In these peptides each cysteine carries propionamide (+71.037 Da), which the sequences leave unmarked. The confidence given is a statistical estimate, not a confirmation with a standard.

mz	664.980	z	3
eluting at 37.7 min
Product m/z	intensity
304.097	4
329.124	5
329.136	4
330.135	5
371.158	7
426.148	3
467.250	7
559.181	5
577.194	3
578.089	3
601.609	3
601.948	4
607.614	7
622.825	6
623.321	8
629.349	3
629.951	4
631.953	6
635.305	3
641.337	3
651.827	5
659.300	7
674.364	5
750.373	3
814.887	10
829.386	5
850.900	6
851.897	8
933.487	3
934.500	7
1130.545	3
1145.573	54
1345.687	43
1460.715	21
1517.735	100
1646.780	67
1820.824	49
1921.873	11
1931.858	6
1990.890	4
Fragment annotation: {"933.487": "y7", "467.250": "y7^2", "1145.573": "y9", "622.825": "y10^2", "1345.687": "y11", "1460.715": "y12", "1517.735": "y13", "1646.780": "y14", "1820.824": "y15", "607.614": "y15^3", "1921.873": "y16", "641.337": "y5-NH3", "750.373": "y13-H2O^2", "814.887": "y14-H2O^2", "659.300": "precursor-NH3^3", "304.097": "int. CE", "623.321": "y10^2 M+1"}
Likeliest peptide: ATCEGDTVPDFQETRPR
Est. probability: 0.99
Formula: C82H129N25O31S; Protein match: Isoform 2 of Endophilin-B2 (SH3GLB2, Q9NR46-2); Precursor neutral mass: 1991.918 Da

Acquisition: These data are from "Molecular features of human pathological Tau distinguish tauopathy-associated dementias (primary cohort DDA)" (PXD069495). Species of origin: Homo sapiens. Experimental condition: material: cerebral cortex; clinical group: chronic traumatic encephalopathy; extract: sarkosyl-insoluble fraction. Digestion enzyme: trypsin. The mass spectrometer was timsTOF Pro.